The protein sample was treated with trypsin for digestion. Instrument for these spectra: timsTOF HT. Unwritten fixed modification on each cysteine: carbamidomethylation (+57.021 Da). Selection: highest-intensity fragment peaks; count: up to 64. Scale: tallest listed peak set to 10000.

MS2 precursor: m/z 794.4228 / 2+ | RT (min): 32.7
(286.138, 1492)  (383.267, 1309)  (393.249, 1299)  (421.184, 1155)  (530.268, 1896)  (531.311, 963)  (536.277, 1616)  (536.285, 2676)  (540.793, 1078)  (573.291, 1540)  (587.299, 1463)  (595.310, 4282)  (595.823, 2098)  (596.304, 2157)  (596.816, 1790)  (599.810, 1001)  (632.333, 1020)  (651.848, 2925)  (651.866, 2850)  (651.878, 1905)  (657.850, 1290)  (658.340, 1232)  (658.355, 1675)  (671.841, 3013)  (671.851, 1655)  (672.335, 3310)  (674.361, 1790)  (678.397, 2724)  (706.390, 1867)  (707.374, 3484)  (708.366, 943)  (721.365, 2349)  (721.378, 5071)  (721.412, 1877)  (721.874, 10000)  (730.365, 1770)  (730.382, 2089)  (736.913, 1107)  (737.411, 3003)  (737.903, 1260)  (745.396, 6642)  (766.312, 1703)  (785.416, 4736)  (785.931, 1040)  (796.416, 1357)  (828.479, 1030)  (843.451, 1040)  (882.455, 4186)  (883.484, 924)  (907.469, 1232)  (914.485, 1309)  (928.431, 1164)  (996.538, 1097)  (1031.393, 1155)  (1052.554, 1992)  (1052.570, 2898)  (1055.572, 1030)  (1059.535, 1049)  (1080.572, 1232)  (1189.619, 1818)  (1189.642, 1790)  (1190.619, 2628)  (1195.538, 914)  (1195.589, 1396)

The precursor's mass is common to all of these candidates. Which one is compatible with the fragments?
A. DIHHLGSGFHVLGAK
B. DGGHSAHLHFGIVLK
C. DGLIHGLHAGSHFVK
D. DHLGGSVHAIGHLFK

Option: C; peptide: DGLIHGLHAGSHFVK. Looking at matched b and y ions, we get 3 for A, 2 for B, 17 for C and 2 for D.

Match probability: 99%
Identified fragments: 745.396 y7; 785.416 prec-H2O++; 595.310 y11++; 882.455 y8; 671.841 b13++; 651.848 y12++; 1052.570 y10; 536.285 b5; 1190.619 y11 isotope; 721.365 b14++; 706.390 b7; 1189.619 y11; 674.361 y6; 286.138 b3; 1195.589 b12; 914.485 b9; 393.249 y3; 736.913 y14++; 843.451 b8